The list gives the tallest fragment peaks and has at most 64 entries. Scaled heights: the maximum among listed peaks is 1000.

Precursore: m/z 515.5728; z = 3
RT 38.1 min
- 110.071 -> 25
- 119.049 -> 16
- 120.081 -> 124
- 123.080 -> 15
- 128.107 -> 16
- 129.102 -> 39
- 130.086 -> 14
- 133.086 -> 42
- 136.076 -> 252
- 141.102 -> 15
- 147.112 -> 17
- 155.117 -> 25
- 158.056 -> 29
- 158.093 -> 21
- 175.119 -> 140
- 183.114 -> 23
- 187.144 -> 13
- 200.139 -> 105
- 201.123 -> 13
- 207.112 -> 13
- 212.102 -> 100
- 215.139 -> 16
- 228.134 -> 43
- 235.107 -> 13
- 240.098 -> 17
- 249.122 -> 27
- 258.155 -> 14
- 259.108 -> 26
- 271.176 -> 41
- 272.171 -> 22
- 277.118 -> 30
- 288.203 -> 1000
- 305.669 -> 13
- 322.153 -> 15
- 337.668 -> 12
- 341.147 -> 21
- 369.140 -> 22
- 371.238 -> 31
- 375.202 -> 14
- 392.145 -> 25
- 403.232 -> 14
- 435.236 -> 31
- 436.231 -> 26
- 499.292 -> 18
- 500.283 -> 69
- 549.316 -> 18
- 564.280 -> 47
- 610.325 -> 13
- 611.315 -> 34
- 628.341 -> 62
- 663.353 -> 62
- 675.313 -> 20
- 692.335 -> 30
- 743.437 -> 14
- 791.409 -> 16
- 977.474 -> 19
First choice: NIFEDAYQEIM(+15.99)R
Confidence: 99%
Chemical formula: C67H101N17O23S | Error: -0.7 ppm | Matched intensity: 36% | Cleavages seen: 7 of 11 | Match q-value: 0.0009 | From protein: E3 ubiquitin-protein ligase RSP5 (RSP5, P39940) | Organism: Saccharomyces cerevisiae | Measured neutral mass: 1543.697 Da
Interpreted peaks: 136.076 imm Y, 175.119 y1, 120.081 imm F, 200.139 a2, 500.283 y4-CH4SO, 628.341 y5-CH4SO, 564.280 y4, 228.134 b2, 435.236 y3, 371.238 y3-CH4SO, 692.335 y5, 392.145 internal FED, 158.093 y1-NH3, 675.313 y5-NH3, 322.153 y2, 258.155 y2-CH4SO, 375.202 b3, 337.668 y5-H2O++

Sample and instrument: Taxon: Saccharomyces cerevisiae. Experimental condition: material: purified Dot1p protein (gel band). Digested with trypsin. Spectrometer: Q Exactive HF.